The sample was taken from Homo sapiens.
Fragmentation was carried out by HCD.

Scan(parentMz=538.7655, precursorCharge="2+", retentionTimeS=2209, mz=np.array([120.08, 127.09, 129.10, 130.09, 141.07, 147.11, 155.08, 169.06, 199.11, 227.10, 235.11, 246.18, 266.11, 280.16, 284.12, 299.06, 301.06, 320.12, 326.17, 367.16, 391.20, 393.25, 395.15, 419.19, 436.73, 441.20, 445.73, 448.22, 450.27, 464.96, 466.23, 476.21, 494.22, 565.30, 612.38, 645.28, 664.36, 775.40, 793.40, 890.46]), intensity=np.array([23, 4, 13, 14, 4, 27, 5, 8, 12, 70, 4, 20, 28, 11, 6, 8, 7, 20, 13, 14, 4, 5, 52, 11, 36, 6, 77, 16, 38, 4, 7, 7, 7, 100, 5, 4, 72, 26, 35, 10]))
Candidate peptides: {"EGPEVDGFVK": 0.99}
Calculated monoisotopic mass: 1075.5186 Da | Share of listed intensity explained: 89% | Bond coverage: 8 of 9 | Organism: Homo sapiens | Measured neutral mass: 1075.516 Da | Residues whose order the peaks leave open: E1-G2
Fragment assignments:
| m/z | ion |
|---|---|
| 120.08 | imm F |
| 127.09 | internal-GP-CO |
| 129.10 | y1-H2O |
| 130.09 | y1-NH3 |
| 147.11 | y1 |
| 155.08 | internal-GP |
| 169.06 | b2-H2O |
| 199.11 | internal-PE-CO |
| 227.10 | internal-PE |
| 246.18 | y2 |
| 266.11 | b3-H2O |
| 284.12 | b3 |
| 320.12 | internal-DGF |
| 326.17 | internal-PEV |
| 393.25 | y3 |
| 395.15 | b4-H2O |
| 419.19 | internal-VDGF |
| 436.73 | y8-H2O 2+ |
| 441.20 | internal-PEVD |
| 445.73 | y8 2+ |
| 450.27 | y4 |
| 494.22 | b5-H2O |
| 565.30 | y5 |
| 645.28 | internal-PEVDGF |
| 664.36 | y6 |
| 775.40 | y7-H2O |
| 793.40 | y7 |
| 890.46 | y8 |